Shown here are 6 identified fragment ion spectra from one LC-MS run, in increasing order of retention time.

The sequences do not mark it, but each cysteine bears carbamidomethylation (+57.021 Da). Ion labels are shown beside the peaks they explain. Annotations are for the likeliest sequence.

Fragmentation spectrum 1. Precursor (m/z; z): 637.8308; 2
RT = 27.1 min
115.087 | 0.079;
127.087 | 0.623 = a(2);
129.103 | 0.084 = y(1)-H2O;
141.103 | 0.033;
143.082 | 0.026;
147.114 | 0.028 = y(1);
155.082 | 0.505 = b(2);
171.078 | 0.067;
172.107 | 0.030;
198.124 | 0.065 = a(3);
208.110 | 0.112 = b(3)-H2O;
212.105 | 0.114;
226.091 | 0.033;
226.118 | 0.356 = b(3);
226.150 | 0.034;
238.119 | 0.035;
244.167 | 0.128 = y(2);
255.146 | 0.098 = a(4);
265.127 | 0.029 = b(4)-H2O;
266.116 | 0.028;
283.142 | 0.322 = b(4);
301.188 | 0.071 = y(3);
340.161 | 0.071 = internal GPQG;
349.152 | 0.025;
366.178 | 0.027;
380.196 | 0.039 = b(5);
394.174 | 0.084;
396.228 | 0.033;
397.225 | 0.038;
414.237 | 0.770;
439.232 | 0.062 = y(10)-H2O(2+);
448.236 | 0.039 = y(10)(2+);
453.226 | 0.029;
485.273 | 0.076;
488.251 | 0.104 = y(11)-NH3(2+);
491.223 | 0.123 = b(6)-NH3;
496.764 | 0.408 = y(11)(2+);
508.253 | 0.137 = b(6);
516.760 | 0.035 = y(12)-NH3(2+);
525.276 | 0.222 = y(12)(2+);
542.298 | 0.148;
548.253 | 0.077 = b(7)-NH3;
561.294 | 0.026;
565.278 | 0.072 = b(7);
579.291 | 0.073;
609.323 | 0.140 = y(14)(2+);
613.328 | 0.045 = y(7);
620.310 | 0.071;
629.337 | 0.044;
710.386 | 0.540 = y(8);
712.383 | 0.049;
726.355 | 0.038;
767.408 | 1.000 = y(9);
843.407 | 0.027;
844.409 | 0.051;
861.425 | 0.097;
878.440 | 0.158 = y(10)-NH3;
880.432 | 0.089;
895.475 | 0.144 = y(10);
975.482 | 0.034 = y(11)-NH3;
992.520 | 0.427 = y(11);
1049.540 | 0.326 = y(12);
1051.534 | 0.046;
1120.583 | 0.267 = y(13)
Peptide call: GPAGPQGPSGAPGPK
Assignment confidence: 99%
Modifications: none | Precursor mass error: +4.3 ppm | Source protein: Collagen type I alpha 1 chain (COL1A1, G1KDW3) | Position in protein: 402-416 | Species: Anolis carolinensis

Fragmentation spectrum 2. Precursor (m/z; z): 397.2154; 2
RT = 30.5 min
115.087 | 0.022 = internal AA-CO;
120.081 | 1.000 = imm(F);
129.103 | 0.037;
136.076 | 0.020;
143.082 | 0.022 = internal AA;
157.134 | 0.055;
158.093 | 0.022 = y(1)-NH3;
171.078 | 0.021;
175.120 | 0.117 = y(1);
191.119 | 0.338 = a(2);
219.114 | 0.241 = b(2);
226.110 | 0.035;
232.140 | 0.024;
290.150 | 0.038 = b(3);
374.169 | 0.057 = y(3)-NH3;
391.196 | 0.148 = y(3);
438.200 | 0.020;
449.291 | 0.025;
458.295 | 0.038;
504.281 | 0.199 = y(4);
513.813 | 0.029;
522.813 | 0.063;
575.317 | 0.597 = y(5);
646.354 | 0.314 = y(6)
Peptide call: FAAISER
Assignment confidence: 99%
Modifications: none | Precursor mass error: +4.1 ppm | Source protein: Dystrophin (DMD, A0A6J0TE40) | Position in protein: 1788-1794 | Species: Pogona vitticeps

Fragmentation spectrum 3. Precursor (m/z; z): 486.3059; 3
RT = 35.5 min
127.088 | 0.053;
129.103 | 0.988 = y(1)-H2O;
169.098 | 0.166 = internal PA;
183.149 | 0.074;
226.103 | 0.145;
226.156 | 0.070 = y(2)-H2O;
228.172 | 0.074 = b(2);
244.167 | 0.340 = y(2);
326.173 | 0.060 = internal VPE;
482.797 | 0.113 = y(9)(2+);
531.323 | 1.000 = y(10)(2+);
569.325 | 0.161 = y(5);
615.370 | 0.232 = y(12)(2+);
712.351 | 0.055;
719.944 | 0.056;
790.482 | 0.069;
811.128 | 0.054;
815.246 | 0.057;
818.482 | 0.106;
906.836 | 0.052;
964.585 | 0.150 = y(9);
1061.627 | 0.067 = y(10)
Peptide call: KVPAPPAKVPEVPK
Assignment confidence: 90%
Modifications: none | Precursor mass error: +10.0 ppm | Source protein: Titin (TTN, A0ABM5EUM0) | Position in protein: 11177-11190 | Species: Pogona vitticeps

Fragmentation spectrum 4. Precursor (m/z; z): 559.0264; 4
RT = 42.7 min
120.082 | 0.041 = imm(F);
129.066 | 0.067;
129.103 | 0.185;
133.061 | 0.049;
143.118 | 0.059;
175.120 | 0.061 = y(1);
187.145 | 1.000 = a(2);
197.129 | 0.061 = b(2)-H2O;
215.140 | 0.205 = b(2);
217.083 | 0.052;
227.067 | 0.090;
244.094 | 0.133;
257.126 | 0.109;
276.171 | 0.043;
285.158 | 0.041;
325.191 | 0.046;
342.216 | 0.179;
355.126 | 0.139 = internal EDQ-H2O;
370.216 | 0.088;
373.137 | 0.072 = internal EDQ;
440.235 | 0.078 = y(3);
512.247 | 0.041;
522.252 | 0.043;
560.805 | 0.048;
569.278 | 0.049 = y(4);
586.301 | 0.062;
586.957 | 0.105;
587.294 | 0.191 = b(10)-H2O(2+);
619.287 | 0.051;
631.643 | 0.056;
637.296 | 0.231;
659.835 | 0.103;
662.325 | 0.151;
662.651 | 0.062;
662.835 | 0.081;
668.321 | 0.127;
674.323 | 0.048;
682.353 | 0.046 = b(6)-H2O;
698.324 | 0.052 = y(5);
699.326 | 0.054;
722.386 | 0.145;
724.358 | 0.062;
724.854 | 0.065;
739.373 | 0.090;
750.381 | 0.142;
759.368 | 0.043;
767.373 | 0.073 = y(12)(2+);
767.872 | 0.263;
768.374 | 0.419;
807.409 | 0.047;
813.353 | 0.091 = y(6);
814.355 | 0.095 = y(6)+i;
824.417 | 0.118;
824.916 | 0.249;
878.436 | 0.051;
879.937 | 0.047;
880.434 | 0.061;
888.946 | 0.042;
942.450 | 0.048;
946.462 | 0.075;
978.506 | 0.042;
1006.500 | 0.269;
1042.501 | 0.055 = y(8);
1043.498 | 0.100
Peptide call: TLEDQLSEFKTKDEEHQR
Assignment confidence: 90%
Modifications: none | Precursor mass error: +4.8 ppm

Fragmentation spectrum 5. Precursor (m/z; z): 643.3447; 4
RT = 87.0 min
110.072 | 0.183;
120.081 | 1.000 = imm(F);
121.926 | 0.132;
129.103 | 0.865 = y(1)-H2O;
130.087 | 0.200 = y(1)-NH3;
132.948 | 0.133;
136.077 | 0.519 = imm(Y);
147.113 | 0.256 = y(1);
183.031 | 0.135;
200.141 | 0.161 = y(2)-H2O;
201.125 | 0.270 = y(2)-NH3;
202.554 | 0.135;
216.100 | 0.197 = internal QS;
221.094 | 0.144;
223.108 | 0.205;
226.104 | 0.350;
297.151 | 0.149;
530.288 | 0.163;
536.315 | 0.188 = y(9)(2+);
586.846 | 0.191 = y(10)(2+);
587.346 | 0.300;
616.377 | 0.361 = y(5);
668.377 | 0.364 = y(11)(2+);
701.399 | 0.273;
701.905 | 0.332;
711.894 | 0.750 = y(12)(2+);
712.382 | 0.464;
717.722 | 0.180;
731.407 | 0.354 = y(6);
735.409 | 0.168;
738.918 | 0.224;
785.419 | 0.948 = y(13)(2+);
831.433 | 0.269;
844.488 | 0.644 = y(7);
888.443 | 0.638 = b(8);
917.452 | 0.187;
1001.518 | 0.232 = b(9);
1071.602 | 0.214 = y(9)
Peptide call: KLEQSTSNIFSYTNILDERLAK
Assignment confidence: 90%
Modifications: none | Precursor mass error: +4.2 ppm | Source protein: Fibrinogen beta chain (FGB, A0A6J0SQ15) | Position in protein: 144-165 | Species: Pogona vitticeps

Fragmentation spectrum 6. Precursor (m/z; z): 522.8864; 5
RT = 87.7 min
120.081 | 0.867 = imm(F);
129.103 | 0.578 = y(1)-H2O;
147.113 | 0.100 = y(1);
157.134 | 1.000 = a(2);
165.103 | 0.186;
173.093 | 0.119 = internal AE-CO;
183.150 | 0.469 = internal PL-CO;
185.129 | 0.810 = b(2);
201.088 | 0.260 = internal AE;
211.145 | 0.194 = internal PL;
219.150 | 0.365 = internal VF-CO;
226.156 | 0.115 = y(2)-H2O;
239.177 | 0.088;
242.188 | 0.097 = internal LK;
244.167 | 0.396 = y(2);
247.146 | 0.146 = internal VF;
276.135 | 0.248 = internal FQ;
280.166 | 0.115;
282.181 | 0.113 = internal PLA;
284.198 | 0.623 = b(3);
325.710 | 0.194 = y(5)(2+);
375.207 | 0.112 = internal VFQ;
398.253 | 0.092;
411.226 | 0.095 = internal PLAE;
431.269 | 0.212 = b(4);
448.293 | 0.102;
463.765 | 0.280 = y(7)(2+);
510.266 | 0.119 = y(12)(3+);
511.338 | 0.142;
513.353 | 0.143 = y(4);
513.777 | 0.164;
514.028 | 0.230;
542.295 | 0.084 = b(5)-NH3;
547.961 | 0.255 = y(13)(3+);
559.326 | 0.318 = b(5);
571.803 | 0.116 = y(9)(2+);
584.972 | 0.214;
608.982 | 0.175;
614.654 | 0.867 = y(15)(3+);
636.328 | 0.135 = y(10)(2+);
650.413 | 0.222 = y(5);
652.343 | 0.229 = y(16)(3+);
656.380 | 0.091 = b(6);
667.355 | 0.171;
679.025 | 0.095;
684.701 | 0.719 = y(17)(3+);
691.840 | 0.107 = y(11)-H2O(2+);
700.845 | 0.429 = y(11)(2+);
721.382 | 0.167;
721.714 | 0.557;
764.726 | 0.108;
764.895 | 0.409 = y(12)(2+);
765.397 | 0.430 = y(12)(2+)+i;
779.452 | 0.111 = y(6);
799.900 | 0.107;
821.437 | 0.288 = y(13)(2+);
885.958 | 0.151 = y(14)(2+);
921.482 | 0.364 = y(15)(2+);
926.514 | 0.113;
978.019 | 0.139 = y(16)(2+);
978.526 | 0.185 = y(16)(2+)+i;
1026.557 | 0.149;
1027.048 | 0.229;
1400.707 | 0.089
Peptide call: ALVFQPLAELKEETDFEHRIPK
Assignment confidence: 99%
Modifications: none | Precursor mass error: +3.9 ppm | Source protein: ATP-dependent 6-phosphofructokinase (LOC110071755, A0ABM5FPD7) | Position in protein: 765-786 | Species: Pogona vitticeps

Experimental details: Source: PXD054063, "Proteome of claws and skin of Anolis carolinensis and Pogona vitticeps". Organisms in this study: Anolis carolinensis and Pogona vitticeps. Sample details: material: back skin. Digestion of the proteins employed trypsin. Measured on Orbitrap Exploris 480 (HCD).